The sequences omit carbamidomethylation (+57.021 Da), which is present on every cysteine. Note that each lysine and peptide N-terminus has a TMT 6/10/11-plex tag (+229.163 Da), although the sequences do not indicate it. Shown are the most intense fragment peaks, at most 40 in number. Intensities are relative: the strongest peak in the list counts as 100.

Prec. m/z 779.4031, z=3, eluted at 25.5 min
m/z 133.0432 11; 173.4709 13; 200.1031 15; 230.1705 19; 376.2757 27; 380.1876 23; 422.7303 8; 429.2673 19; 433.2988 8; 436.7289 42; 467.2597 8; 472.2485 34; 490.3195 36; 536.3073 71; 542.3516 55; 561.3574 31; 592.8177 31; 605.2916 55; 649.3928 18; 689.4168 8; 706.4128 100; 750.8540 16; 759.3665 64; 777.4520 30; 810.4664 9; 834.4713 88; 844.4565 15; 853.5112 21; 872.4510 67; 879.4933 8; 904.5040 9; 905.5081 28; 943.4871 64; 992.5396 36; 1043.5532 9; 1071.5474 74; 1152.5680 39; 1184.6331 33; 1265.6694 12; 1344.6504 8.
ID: SQCPGLAQLCSAGAGLCK
Chance of being right: 0.99
Other candidates: none close
Modifications: only the fixed ones | Molecular formula: C91[13C]8H168N26[15N]2O30S3 | Calculated mass: 2335.1852 Da | Precursor error: +1.0 ppm | Intensity explained: 70% | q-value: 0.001 | Residues whose order the peaks leave open: S1-C3, P4-G5
Peak assignments:
m/z 376.28: y1
m/z 536.31: y2
m/z 649.39: y3
m/z 706.41: y4
m/z 777.45: y5
m/z 834.47: y6
m/z 905.51: y7
m/z 992.54: y8
m/z 1152.57: y9
m/z 605.29: b3
m/z 759.37: b5
m/z 872.45: b6
m/z 943.49: b7
m/z 1071.55: b8
m/z 1184.63: b9
m/z 1344.65: b10
m/z 844.46: a6
m/z 1043.55: a8
m/z 200.10: int. AQ
m/z 467.26: int. PGLAQ
m/z 133.04: imm C(cam)
m/z 230.17: cleaved tag

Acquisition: Sample from Chlamydomonas reinhardtii. Experimental condition: material: extracellular vesicles from culture medium. Digestion: trypsin. Which instrument and fragmentation? Orbitrap Fusion and HCD.